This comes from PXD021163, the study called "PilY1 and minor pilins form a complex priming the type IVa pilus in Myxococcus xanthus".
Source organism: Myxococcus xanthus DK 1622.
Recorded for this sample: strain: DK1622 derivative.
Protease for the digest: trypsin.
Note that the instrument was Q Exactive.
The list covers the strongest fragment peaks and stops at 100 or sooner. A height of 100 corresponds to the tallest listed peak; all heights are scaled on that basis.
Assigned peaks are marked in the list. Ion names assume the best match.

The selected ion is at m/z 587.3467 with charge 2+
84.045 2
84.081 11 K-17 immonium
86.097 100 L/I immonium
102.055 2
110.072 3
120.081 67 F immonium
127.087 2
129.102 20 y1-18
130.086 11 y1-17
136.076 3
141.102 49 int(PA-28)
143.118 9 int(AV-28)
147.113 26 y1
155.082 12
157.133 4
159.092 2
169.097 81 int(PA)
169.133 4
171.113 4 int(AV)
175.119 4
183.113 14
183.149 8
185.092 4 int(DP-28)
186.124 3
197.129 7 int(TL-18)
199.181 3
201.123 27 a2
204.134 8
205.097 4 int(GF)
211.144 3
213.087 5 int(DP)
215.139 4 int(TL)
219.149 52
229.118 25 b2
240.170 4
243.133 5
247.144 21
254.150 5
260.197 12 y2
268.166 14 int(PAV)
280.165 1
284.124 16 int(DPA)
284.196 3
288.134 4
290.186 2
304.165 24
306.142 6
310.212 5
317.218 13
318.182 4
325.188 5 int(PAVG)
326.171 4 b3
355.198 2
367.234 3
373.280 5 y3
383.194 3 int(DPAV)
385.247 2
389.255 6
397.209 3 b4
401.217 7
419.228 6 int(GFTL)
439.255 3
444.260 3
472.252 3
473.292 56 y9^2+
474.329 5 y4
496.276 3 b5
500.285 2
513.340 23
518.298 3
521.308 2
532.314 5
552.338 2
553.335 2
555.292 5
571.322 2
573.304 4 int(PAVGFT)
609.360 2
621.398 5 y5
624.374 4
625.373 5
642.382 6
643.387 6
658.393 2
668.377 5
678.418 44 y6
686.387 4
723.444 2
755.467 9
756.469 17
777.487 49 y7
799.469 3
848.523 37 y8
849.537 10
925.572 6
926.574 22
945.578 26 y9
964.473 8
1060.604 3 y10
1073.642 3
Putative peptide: IDPAVGFTLLK - confident, 99%
Chemical formula: C56H92N12O15
Mass error: -1.4 ppm
Protein: thymidine phosphorylase (pdp, Q1D0H5)
Protein positions: 372-382
Taxon: Myxococcus xanthus
Neutral mass: 1172.679 Da
Apparently also in the isolation window: VFGIIEPVLGK (2+), giving y2 204.13, b2 247.14, b3 304.17, y3 317.22, y5 513.34, y6 642.38, y7 755.47, y9 925.57